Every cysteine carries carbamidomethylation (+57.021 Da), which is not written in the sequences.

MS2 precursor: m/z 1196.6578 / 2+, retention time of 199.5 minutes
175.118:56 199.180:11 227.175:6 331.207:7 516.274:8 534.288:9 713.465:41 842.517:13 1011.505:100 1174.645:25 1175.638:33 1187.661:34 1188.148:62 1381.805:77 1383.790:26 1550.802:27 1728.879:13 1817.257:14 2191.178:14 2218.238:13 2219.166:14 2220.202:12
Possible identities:
* LVTYGIVAGDVTPIEEIGLVGVR, carrying a sodium ion in place of a proton (+21.982 Da) at an undetermined site (confidence 0.40)
Peak labels:
ion	m/z
y(1)	175.118
y(3)	331.207
b(5)-H2O	516.274
b(5)	534.288
y(7)	713.465
y(8)	842.517
b(10)	1011.505
prec-H2O^2	1187.661
prec-NH3^2	1188.148
y(13)	1381.805
b(15)	1550.802

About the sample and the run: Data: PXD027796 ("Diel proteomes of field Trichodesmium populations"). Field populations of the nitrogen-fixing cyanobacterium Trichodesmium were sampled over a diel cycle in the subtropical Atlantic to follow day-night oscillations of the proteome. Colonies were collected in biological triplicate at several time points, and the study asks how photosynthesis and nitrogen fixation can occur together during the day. Conditions of this sample: organism: Trichodesmium; material: colonies of mixed morphology; setting: open ocean surface, subtropical Atlantic; extract: SDS protein extract, tryptic digest. Proteins were digested with trypsin. Acquisition was done on Q Exactive HF.